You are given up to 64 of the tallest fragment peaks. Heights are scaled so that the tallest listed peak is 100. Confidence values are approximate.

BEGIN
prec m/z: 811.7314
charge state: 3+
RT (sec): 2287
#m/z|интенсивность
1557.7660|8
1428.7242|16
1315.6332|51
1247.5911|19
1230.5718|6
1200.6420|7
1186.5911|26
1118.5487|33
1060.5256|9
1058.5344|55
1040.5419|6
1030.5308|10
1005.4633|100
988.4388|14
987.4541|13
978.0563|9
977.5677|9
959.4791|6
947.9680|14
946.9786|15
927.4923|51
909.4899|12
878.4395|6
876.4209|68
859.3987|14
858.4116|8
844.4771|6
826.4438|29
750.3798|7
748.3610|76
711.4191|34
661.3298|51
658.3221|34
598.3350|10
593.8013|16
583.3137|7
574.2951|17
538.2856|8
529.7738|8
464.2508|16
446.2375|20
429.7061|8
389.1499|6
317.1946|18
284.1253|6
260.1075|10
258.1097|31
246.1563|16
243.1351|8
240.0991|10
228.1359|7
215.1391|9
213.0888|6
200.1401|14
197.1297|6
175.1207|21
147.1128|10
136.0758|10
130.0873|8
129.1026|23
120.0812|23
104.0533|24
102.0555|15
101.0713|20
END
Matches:
- NIDRVIDTMQEIEQSSQEAAR: 99%
Modifications: none
Calculated monoisotopic mass: 2432.1602 Da
Precursor mass error: +5.0 ppm
Bonds covered: 17 of 20
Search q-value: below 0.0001
Measured neutral mass: 2432.172 Da
Peak identities: y9 = 1005.4633; y7 = 748.3610; y8 = 876.4209; b9 = 1058.5344; b11 = 1315.6332; y6 = 661.3298; b8 = 927.4923; b11++ = 658.3221; b6 = 711.4191; y10 = 1118.5487; internal QE = 258.1097; b7 = 826.4438; b10 = 1186.5911; imm(M) = 104.0533; y1 = 175.1207; imm(Q) = 101.0713; y4 = 446.2375; y11 = 1247.5911; y3 = 317.1946; y5 = 574.2951; b12 = 1428.7242; b8++ = 464.2508; y2 = 246.1563; b10++ = 593.8013; imm(E) = 102.0555; y9-NH3 = 988.4388; a2 = 200.1401; y8-NH3 = 859.3987; y9-H2O = 987.4541; b8-H2O = 909.4899; internal MQ = 260.1075; internal QE-H2O = 240.0991; b5 = 598.3350; internal EI-CO = 215.1391; y8-H2O = 858.4116; y8-H2O++ = 429.7061; b13 = 1557.7660; b9++ = 529.7738; internal EI = 243.1351; b2 = 228.1359; internal MQE = 389.1499; y11-NH3 = 1230.5718

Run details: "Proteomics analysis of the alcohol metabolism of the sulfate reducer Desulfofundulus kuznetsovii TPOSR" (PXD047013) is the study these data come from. The sample derives from Desulfofundulus sp. TPOSR. Sample details: strain: TPOSR (DSM 110707); genome: GCF_011393055.1; material: cells; treatment: lactate (20 mM) as electron donor; time: mid-exponential phase. Protein cleavage by trypsin. Precursors were fragmented using HCD; instrument: Orbitrap Exploris 480.